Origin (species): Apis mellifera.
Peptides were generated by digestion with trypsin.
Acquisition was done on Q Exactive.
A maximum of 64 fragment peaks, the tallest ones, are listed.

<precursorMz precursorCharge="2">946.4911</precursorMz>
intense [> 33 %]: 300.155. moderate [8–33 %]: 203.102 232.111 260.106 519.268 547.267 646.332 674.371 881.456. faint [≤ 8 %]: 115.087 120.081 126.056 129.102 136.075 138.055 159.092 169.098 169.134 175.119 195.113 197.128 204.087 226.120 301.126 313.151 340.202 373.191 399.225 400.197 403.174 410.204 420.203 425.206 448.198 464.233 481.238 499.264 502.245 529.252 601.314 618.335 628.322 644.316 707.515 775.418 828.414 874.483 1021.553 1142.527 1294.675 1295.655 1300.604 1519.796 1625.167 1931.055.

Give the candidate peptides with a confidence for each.
C(cam)VLPQSSVFVTPISTEK, probable

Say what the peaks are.
mz,ion
120.081,imm F
129.102,y1-H2O
232.111,a2
260.106,b2
313.151,PQS internal
373.191,b3
399.225,TPIS internal
464.233,y4
674.371,y6
775.418,y7
874.483,y8
1021.553,y9
1294.675,y12
1519.796,y14